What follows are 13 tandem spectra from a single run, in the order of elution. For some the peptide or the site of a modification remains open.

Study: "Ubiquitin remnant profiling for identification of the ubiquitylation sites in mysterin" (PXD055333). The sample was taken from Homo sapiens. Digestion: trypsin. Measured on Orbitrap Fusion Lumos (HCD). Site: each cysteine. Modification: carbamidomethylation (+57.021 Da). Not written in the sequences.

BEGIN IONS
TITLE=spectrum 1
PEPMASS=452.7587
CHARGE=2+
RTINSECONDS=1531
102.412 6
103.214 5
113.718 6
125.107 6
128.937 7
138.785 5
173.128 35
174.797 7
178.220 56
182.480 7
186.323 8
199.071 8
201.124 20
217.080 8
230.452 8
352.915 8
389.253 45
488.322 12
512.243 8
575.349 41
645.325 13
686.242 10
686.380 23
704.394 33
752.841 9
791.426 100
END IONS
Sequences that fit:
  ISESVKK(gg) (more likely than not)
  ISESVK(gg)K (less likely)
Localization is not certain.
Ions assigned for the leading candidate:
* 389.253 = y2 +KK(gg)
* 488.322 = y3 +V
* 575.349 = y4 +S
* 704.394 = y5 +E
* 791.426 = y6 +S
* 201.124 = b2 +IS
* 686.380 = y5-H2O
* 173.128 = a2
* 199.071 = internal SE-H2O
* 217.080 = internal SE

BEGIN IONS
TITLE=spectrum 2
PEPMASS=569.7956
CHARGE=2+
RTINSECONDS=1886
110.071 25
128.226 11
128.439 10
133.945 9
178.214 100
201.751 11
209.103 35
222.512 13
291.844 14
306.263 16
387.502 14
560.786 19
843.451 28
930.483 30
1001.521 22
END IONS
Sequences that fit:
  HASPEDIK(gg)K (more likely than not)
  HASPEDIKK(gg) (less likely)
Localization is not certain.
Ions assigned for the leading candidate:
* 843.451 = y6
* 930.483 = y7 +S
* 1001.521 = y8 +A
* 209.103 = b2 +HA
* 560.786 = prec-H2O++
* 110.071 = Imm-H

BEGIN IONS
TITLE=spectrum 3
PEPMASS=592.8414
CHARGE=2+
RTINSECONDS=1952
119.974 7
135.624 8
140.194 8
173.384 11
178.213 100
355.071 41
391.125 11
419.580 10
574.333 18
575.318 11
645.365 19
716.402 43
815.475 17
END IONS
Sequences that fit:
  IAGQVAAANK(gg)K (more likely than not)
  IAGQVAAANKK(gg) (less likely)
Localization is not certain.
Ions assigned for the leading candidate:
* 574.333 = y4
* 645.365 = y5 +A
* 716.402 = y6 +A
* 815.475 = y7 +V

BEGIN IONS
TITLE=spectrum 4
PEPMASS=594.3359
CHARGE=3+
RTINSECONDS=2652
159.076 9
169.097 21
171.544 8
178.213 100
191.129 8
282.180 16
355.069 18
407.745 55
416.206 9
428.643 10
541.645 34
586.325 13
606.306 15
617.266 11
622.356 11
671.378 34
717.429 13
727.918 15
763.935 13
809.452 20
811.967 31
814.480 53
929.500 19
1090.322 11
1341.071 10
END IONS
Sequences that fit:
  ASPALVAK(gg)DPGTVANKK (highly likely)
Ions assigned:
* 717.429 = y7
* 814.480 = y8 +P
* 407.745 = y8++
* 929.500 = y9 +D
* 586.325 = y10++ +K(gg)
* 671.378 = y12++ +VA
* 727.918 = y13++ +L
* 811.967 = y15++ +PA
* 541.645 = y15+++
* 159.076 = b2 +AS
* 169.097 = internal PA
* 282.180 = internal PAL

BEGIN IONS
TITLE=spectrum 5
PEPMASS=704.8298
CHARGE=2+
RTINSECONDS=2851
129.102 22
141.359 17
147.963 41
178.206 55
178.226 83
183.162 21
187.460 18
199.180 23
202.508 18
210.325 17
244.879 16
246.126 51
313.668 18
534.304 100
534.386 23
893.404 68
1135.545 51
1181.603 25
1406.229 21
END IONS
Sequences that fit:
  CLK(gg)DEDPYVR (highly likely)
Ions assigned:
* 534.304 = y4
* 893.404 = y7 +DED
* 1135.545 = y8 +K(gg)
* 246.126 = a2

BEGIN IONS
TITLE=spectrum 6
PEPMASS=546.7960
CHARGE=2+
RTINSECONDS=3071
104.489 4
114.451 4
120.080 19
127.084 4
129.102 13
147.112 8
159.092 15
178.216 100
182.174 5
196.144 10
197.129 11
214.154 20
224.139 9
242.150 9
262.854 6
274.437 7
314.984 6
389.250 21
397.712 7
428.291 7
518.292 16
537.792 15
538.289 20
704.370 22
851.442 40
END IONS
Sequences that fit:
  QLFWEK(gg)K (almost certain)
Ions assigned:
* 147.112 = y1 +K
* 389.250 = y2 +K(gg)
* 518.292 = y3 +E
* 704.370 = y4 +W
* 851.442 = y5 +F
* 242.150 = b2 +QL
* 129.102 = y1-H2O
* 224.139 = b2-H2O
* 214.154 = a2
* 537.792 = prec-H2O++
* 120.080 = Imm-F
* 159.092 = Imm-W
* 538.289 = prec-H2O++ M+1

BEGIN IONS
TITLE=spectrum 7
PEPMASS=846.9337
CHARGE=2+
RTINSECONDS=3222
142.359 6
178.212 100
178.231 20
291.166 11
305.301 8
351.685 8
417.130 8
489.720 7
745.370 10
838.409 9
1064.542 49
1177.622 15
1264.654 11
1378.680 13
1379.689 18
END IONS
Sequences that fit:
  VSQNSLGEMTK(gg)LGSK (highly likely)
Ions assigned:
* 291.166 = y3 +GSK
* 1064.542 = y9
* 1177.622 = y10 +L
* 1264.654 = y11 +S
* 745.370 = y13-NH3++

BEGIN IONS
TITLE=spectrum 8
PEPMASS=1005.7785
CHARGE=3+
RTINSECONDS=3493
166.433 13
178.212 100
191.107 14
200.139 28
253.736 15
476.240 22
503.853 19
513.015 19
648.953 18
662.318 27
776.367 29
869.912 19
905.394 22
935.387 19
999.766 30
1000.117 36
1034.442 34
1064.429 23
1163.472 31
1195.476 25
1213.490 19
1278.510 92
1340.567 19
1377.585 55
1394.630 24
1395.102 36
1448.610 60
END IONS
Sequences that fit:
  QVDGDNSHVEMK(gg)LAVDEEENADNNTK (highly likely)
Ions assigned:
* 476.240 = y4
* 662.318 = y6 +AD
* 776.367 = y7 +N
* 905.394 = y8 +E
* 1034.442 = y9 +E
* 1163.472 = y10 +E
* 1278.510 = y11 +D
* 1377.585 = y12 +V
* 1448.610 = y13 +A
* 935.387 = b9-NH3
* 1064.429 = b10-NH3
* 1195.476 = b11-NH3
* 200.139 = a2
* 999.766 = prec-H2O+++
* 1000.117 = prec-NH3+++

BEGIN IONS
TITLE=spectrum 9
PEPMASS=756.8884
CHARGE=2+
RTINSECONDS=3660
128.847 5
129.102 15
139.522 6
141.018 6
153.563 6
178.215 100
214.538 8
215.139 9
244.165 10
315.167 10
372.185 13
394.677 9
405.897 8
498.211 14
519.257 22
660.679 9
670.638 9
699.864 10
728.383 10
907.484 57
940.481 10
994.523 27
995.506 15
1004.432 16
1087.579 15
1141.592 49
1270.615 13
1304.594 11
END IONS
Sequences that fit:
  K(gg)EFSPFGSITSAK (highly likely)
Ions assigned:
* 907.484 = y9
* 994.523 = y10 +S
* 1141.592 = y11 +F
* 1270.615 = y12 +E
* 372.185 = b2 +K(gg)E
* 519.257 = b3 +F
* 129.102 = y1-H2O

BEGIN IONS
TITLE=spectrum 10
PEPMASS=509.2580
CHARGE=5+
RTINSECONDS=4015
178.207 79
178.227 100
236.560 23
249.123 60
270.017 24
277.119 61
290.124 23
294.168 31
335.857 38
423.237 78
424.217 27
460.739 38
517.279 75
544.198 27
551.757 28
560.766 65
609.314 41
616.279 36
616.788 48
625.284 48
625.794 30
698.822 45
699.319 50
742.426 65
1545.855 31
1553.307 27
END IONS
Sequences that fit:
  RHPDK(gg)TALIFEGTDTHWTFR (highly likely)
Ions assigned:
* 423.237 = y3 +TFR
* 609.314 = y4 +W
* 424.217 = y6++ +TH
* 560.766 = y9++ +GTD
* 625.284 = y10++ +E
* 698.822 = y11++ +F
* 294.168 = b2 +RH
* 460.739 = b7++
* 517.279 = b8++ +L
* 551.757 = y9-H2O++
* 616.279 = y10-H2O++
* 249.123 = internal TF
* 277.119 = internal FE
* 699.319 = y11++ M+1

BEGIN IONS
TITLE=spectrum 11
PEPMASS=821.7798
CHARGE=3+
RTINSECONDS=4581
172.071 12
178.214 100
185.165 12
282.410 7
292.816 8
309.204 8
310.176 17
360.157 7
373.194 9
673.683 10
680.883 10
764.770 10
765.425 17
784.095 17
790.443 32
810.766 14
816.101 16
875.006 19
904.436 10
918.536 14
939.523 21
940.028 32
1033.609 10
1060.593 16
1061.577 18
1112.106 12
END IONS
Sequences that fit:
  GNATK(gg)EFIESLQLKPGQVVYK (highly likely)
Ions assigned:
* 310.176 = y2 +YK
* 790.443 = y7
* 918.536 = y8 +K
* 875.006 = y15++
* 939.523 = y16++ +E
* 1060.593 = y17++ +K(gg)
* 172.071 = b2 +GN
* 816.101 = prec-NH3+++
* 940.028 = y16++ M+1

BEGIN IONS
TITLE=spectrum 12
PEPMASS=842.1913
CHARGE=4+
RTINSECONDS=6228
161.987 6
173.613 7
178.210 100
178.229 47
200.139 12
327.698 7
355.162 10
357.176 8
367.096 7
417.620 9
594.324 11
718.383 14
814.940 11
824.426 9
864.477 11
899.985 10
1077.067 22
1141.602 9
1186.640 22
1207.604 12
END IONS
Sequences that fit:
  NLEALALDLMEPEQAVDLTLPKVEAMNK(gg)R (about even)
  NLEALALDLMEPEQAVDLTLPK(gg)VEAMNKR (less likely)
Localization is not certain.
Ions assigned for the leading candidate:
* 1186.640 = y9
* 814.940 = y13++
* 864.477 = y14++ +V
* 899.985 = y15++ +A
* 1077.067 = y18++ +PEQ
* 718.383 = y18+++
* 1141.602 = y19++ +E
* 357.176 = b3 +NLE
* 594.324 = b6-H2O
* 200.139 = a2
* 355.162 = internal PEQ

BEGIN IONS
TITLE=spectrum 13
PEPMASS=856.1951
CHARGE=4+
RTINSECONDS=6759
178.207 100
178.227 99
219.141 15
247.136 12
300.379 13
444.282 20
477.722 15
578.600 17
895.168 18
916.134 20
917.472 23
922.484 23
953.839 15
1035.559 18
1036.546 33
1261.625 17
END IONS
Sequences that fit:
  LPEDPLLSGLLDSPALK(gg)ACLDTAVENMPSLK (about even)
Ions assigned:
* 444.282 = y4
* 917.472 = y8
* 1036.546 = y18++
* 922.484 = b9
* 1035.559 = b10 +L